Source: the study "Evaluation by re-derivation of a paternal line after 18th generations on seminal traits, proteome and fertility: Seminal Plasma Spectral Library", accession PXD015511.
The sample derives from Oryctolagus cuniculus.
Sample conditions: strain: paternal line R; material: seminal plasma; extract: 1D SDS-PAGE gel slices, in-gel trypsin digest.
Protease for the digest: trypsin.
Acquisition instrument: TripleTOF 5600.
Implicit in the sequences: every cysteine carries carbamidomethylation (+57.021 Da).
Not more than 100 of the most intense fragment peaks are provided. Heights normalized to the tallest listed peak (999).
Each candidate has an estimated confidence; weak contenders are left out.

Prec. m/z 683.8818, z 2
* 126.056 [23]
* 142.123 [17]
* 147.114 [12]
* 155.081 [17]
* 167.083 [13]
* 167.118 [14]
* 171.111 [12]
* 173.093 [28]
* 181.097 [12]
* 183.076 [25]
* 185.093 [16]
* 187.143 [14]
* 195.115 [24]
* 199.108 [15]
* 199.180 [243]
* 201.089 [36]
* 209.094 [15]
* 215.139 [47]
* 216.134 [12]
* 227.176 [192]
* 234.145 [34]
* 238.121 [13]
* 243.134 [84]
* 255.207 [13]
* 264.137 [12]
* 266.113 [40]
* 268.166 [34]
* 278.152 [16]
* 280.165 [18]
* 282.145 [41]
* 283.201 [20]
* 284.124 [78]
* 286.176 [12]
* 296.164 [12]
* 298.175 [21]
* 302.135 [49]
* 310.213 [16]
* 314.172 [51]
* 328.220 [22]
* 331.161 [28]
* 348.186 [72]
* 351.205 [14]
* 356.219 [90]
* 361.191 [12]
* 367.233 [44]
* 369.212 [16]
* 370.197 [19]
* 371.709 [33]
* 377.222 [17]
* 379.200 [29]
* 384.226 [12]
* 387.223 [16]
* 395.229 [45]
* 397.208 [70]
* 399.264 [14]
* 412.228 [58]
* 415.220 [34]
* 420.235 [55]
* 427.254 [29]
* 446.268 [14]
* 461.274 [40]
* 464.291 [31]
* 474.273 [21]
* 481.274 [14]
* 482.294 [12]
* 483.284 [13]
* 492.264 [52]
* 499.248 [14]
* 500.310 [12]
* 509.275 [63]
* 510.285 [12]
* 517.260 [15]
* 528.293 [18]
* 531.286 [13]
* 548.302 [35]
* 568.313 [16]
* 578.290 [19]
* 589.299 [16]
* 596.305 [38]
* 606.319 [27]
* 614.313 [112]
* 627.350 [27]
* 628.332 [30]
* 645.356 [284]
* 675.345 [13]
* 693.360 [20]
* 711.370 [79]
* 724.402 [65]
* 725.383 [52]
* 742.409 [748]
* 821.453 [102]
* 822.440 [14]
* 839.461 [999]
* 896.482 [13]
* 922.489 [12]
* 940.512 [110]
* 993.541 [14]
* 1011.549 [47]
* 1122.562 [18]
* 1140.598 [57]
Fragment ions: [(147.114, "y1"), (155.081, "int(AT-H2O)"), (167.083, "int(PS-H2O)"), (171.111, "int(TP-CO)"), (173.093, "int(AT)"), (181.097, "int(TP-H2O)"), (183.076, "int(EA-H2O)"), (185.093, "int(PS)"), (199.108, "int(TP)"), (199.180, "a2"), (201.089, "int(EA)"), (215.139, "int(LE-CO)"), (216.134, "y2-H2O"), (227.176, "b2"), (234.145, "y2"), (243.134, "int(LE)"), (278.152, "int(TPP-H2O)"), (280.165, "int(PSL-H2O)"), (282.145, "int(PPS)"), (284.124, "int(EAT-H2O)"), (296.164, "int(TPP)"), (298.175, "int(PSL)"), (302.135, "int(EAT)"), (314.172, "y6-H2O^2"), (328.220, "a3"), (331.161, "y3-NH3"), (348.186, "y3"), (356.219, "b3"), (371.709, "y7^2"), (379.200, "int(PPPS)"), (395.229, "int(PPSL)"), (399.264, "a4"), (415.220, "int(LEAT)"), (420.235, "y8^2"), (427.254, "b4"), (461.274, "y4"), (499.248, "int(PSLNS)"), (500.310, "a5"), (509.275, "int(PPSLN)"), (510.285, "b5-H2O"), (528.293, "b5"), (531.286, "y5-NH3"), (548.302, "y5"), (596.305, "int(PPSLNS)"), (627.350, "y12^2"), (628.332, "y6-NH3"), (645.356, "y6"), (724.402, "y7-H2O"), (725.383, "y7-NH3"), (742.409, "y7"), (821.453, "y8-H2O"), (822.440, "y8-NH3"), (839.461, "y8"), (922.489, "y9-H2O"), (940.512, "y9"), (993.541, "y10-H2O"), (1011.549, "y10"), (1122.562, "y11-H2O"), (1140.598, "y11")]
Call: LLEATPPPSLNSK
Reliability: firm, 99%
Molecular formula: C61H103N15O20 | Calculated monoisotopic mass: 1365.7504 Da | Error: -1.0 ppm | Precursor neutral mass: 1365.749 Da | Residues whose order the peaks leave open: none